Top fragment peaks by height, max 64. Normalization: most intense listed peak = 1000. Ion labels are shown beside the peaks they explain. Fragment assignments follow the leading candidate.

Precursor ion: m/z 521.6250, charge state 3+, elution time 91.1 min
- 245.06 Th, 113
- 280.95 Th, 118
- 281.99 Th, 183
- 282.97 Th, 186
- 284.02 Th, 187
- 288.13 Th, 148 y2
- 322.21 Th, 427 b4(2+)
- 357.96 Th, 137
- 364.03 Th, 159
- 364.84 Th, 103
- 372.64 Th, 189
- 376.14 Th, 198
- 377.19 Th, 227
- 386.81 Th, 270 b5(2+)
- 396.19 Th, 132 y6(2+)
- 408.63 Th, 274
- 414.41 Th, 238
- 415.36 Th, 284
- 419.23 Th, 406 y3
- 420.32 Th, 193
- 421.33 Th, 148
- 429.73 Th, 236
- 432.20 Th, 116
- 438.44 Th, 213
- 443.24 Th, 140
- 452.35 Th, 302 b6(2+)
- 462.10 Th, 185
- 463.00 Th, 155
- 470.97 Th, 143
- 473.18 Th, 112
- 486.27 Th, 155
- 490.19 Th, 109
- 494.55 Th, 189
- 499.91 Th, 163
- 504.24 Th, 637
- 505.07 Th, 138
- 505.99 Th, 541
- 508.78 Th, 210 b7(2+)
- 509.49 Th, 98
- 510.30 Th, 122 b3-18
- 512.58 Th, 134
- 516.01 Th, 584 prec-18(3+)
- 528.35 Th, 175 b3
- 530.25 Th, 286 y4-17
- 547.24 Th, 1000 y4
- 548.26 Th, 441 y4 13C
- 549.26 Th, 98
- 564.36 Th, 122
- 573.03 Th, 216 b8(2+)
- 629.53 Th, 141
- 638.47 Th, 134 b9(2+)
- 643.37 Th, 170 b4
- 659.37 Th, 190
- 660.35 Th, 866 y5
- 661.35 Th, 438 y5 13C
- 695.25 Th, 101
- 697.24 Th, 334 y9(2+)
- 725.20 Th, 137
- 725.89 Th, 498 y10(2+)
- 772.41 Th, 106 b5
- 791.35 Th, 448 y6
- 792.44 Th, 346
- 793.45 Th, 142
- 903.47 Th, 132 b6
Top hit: IGK[TMT6plex]DEMLQMIR (99%)
PTMs: a TMT 6/10/11-plex tag on K3
Chemical formula: C64[13C]4H120N17[15N]O19S2
Error: +0.6 ppm
Protein match: SWI/SNF-related matrix-associated actin-dependent regulator of chromatin subfamily A member 5 (SMARCA5, O60264)
Protein positions: 645-655

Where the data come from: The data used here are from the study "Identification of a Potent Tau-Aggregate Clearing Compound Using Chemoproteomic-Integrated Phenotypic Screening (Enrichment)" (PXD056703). Sample: Homo sapiens. Sample conditions: strain: SH-SY5Y; material: cell lysate; extract: streptavidin enrichment of probe-labelled proteins. Proteolysis: trypsin. Which instrument and fragmentation? Orbitrap Fusion Lumos and CID. Fragment m/z values are accurate only to about 0.5.